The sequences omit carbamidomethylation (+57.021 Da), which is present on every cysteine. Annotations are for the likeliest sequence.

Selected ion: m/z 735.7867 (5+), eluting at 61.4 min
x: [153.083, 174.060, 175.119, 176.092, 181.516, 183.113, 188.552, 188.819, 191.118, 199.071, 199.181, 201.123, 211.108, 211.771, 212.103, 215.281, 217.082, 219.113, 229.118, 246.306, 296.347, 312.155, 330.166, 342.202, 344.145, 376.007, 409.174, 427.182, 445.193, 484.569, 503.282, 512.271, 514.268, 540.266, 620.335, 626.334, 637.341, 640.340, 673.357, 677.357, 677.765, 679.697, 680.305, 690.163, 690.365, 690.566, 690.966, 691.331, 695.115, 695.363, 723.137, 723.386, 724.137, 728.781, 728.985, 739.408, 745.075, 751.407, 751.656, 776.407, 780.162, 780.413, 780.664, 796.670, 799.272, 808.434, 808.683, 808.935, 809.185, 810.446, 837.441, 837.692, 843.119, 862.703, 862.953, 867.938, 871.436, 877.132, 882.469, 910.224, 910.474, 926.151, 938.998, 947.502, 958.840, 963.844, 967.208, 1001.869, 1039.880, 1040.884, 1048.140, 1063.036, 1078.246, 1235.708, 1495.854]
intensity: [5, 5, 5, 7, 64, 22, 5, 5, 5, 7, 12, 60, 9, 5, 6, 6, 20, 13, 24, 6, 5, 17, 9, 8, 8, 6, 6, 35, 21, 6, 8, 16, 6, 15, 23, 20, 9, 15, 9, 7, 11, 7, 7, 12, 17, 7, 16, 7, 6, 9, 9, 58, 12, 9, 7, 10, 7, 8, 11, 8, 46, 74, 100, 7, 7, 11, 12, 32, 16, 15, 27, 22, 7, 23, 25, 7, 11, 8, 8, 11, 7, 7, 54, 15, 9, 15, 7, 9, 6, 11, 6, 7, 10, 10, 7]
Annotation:
y5 503.282
y6 +H 640.340
y7 +V 739.408
y8 +A 810.446
y12 1235.708
y26+++ 926.151
y27+++ +L 963.844
y29+++ +DI 1039.880
y32^5 +TDI 690.163
b2 +EV 229.118
b3 +T 330.166
b4 +D 445.193
b2-H2O 211.108
b3-H2O 312.155
b4-H2O 427.182
b5-H2O 540.266
a2 201.123
y32^5 13C 690.365
y32^5 13C2 690.566
Peptide matches:
1) EVTDIDILSYM[Oxidation]MDKGAITKDAIIQALAVHALGDK | 45%
2) EVTDIDILSYMM[Oxidation]DKGAITKDAIIQALAVHALGDK | 45%
Protein's organism: Chlamydomonas reinhardtii
Observed mass: 3673.897 Da

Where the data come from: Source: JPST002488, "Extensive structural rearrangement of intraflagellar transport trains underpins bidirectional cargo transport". Material from Chlamydomonas reinhardtii was analysed. Sample conditions: strain: CC-4422 (dhc1b-3, mt+); genotype: dhc1b-3 temperature-sensitive dynein-2 heavy chain mutant; material: cilia; treatment: 34 °C for 10 hours, in situ DSSO cross-linking; medium: Tris-acetate-phosphate (TAP); extract: DSSO cross-linked peptides, size exclusion chromatography fraction; fraction: SEC B2. Enzyme: trypsin. Spectrometer: Orbitrap Eclipse.